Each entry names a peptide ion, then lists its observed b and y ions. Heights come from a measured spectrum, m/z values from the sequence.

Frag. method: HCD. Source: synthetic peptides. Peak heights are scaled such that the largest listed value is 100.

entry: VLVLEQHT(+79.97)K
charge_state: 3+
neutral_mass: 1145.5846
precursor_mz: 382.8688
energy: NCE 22
moz: [147.113,213.160,297.126,312.228,328.127,361.647,418.189,465.186,467.723,524.265,593.244,722.287,835.371]
abundance: [5,52,1,2,1,3,26,3,100,58,3,13,17]
ion: ["y1","b2","y4²⁺","b3","y2","y5²⁺","y6²⁺","y3","y7²⁺","y8²⁺","y4","y5","y6"]

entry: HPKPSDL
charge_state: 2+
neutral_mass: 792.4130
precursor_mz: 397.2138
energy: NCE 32
moz: [132.102,235.119,247.129,274.153,328.684,331.666,334.161,363.214,431.214,547.299,559.309,656.361,662.326]
abundance: [19,24,10,2,2,14,6,3,100,3,12,31,8]
ion: ["y1","b2","y2","b5²⁺","y6²⁺","b6²⁺","y3","b3","y4","b5","y5","y6","b6"]

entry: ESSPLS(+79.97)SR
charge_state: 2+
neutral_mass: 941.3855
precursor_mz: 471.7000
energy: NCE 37
moz: [175.119,217.082,262.151,320.147,363.663,429.149,542.233,639.286]
abundance: [61,10,44,100,7,19,5,10]
ion: ["y1","b2","y2","y5²⁺","y6²⁺","y3","y4","y5"]

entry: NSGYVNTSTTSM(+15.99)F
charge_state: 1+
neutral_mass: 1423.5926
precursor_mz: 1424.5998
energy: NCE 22
moz: [521.235,602.249,635.278,689.281,736.326,790.329,823.358,904.372,924.406,1003.440,1025.453,1112.485,1166.503,1223.525,1259.521,1310.557]
abundance: [13,11,11,29,30,43,28,100,26,41,26,16,11,36,30,13]
ion: ["b5","y5","b6","y6","b7","y7","b8","y8","b9","y9","b10","b11","y10","y11","b12","y12"]

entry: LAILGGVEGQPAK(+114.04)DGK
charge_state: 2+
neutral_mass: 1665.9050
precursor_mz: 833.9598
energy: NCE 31
moz: [147.113,185.128,204.134,298.213,319.161,411.297,468.318,525.340,561.299,571.794,600.304,624.408,628.815,632.336,685.357,729.389,741.899,753.451,777.418,857.448,914.469,1043.512,1142.580,1199.601,1256.623,1369.707,1482.791]
abundance: [2,31,10,59,13,6,2,5,14,2,2,5,5,5,11,100,4,4,2,3,36,39,10,21,57,17,2]
ion: ["y1","b2","y2","b3","y3","b4","b5","b6","y4","y10²⁺","y11²⁺","b7","y12²⁺","y5","y13²⁺","y6","y14²⁺","b8","y15²⁺","y7","y8","y9","y10","y11","y12","y13","y14"]

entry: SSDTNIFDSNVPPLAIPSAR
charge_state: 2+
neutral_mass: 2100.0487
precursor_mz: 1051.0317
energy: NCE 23
moz: [175.119,430.241,505.189,543.325,614.362,618.273,765.341,824.499,880.368,921.552,967.400,1020.620,1081.443,1134.663,1180.512,1221.695,1336.722,1483.790,1487.701,1558.738,1671.822]
abundance: [1,51,3,14,11,12,3,4,3,100,1,7,4,3,44,4,4,8,3,3,6]
ion: ["y1","y4","b5","y5","y6","b6","b7","y8","b8","y9","b9","y10","b10","y11","b11","y12","y13","y14","b14","b15","b16"]

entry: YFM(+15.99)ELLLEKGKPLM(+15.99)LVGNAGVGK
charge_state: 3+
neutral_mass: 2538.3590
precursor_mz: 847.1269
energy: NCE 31
moz: [147.113,204.134,303.203,311.139,360.224,431.261,458.174,586.329,587.217,602.326,650.376,678.887,700.301,701.394,742.935,807.456,813.385,814.478,863.998,920.540,961.514,977.082,1041.603,1074.598,1115.121,1171.650,1356.767]
abundance: [19,100,19,57,24,14,57,67,67,90,14,38,62,52,38,43,43,43,95,48,29,29,29,24,19,71,24]
ion: ["y1","y2","y3","b2","y4","y5","b3","y12²⁺","b4","y7","y13²⁺","y14²⁺","b5","y8","y15²⁺","y16²⁺","b6","y9","y17²⁺","y18²⁺","y10","y19²⁺","y20²⁺","y11","y21²⁺","y12","y14"]

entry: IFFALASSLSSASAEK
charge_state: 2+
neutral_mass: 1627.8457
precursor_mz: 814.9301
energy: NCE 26
moz: [147.113,261.160,276.155,347.193,408.228,434.225,479.265,505.262,575.801,592.294,592.349,663.386,679.326,684.854,750.419,758.388,792.410,837.451,879.442,950.535,966.474,1037.511,1150.595,1221.632,1368.701]
abundance: [4,39,3,6,31,13,49,9,3,10,10,16,34,6,4,2,25,3,37,2,92,100,42,24,22]
ion: ["y1","b2","y2","y3","b3","y4","b4","y5","y12²⁺","y6","b5","b6","y7","y14²⁺","b7","y15²⁺","y8","b8","y9","b9","y10","y11","y12","y13","y14"]

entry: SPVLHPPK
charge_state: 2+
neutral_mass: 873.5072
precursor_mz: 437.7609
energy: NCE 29
moz: [147.113,185.092,244.166,284.160,341.218,345.719,394.245,397.245,478.277,534.303,591.361,631.356,690.430,787.482]
abundance: [6,15,15,11,100,3,55,5,12,8,19,2,29,4]
ion: ["y1","b2","y2","b3","y3","y6²⁺","y7²⁺","b4","y4","b5","y5","b6","y6","y7"]

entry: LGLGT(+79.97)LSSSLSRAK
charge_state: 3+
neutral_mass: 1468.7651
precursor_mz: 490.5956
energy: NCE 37
moz: [147.113,171.113,218.150,284.197,287.687,331.203,374.251,374.719,418.235,461.283,474.777,574.367,661.399,678.848,748.431,835.463,948.547]
abundance: [7,24,3,3,3,5,4,3,6,40,5,28,40,2,57,100,16]
ion: ["y1","b2","y2","b3","y5²⁺","y6²⁺","y3","y7²⁺","y8²⁺","y4","y9²⁺","y5","y6","y13²⁺","y7","y8","y9"]